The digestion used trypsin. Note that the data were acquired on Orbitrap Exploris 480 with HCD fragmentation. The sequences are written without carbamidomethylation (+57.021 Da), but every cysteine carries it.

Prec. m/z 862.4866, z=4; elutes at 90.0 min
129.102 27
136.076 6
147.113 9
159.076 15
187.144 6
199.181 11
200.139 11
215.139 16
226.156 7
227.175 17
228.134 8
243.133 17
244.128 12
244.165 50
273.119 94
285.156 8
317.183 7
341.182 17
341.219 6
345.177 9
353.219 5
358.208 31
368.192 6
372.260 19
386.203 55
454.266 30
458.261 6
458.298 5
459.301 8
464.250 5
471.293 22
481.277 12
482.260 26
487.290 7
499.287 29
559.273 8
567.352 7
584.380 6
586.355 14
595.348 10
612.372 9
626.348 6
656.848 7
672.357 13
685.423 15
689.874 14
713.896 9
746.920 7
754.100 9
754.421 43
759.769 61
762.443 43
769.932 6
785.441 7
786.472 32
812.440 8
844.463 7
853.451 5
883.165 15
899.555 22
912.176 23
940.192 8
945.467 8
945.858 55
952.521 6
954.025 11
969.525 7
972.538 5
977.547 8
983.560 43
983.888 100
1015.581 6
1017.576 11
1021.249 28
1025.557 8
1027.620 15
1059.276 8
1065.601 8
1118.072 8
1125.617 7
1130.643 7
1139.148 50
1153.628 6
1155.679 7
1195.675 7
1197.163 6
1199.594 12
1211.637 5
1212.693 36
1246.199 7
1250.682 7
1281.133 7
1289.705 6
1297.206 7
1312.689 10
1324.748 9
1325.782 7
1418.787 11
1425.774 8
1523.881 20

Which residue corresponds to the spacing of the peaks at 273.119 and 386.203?
The gap amounts to 113.084; the matching residue is leucine or isoleucine (L/I) at residue mass 113.084.

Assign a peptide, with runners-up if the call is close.
TGNLLLTSGVVDPRTGKVDPTLGQQITVVDKPK
Confidence: 99%

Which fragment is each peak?
y1: 147.113
y2: 244.165
y3: 372.260
y4: 487.290
y5: 586.355
y6: 685.423
y7: 786.472
y8: 899.555
y9: 1027.620
y10: 1155.679
y11: 1212.693
y12: 1325.782
y14: 1523.881
y14²⁺: 762.443
y21²⁺: 1139.148
y21³⁺: 759.769
y23²⁺: 1246.199
y25³⁺: 883.165
y26³⁺: 912.176
y27³⁺: 945.858
y28³⁺: 983.560
y29³⁺: 1021.249
b2: 159.076
b3: 273.119
b4: 386.203
b5: 499.287
b6: 612.372
y1-H2O: 129.102
y2-H2O: 226.156
y11-NH3: 1195.675
y21-NH3²⁺: 1130.643
b4-H2O: 368.192
b5-H2O: 481.277
b5-NH3: 482.260
b6-NH3: 595.348
b19-NH3²⁺: 954.025
a4: 358.208
a5: 471.293
a6: 584.380
internal LT-CO: 187.144
internal LL-CO: 199.181
internal NL-CO: 200.139
internal LT: 215.139
internal LL: 227.175
internal NL: 228.134
internal DK: 244.128
internal GNL: 285.156
internal DKP: 341.182
internal NLL: 341.219
internal TSGV: 345.177
y28³⁺+i: 983.888

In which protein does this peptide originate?
Protein 4.1 homolog isoform X1 (LOC113494423, A0A7E5VJS5), residues 1180 to 1212.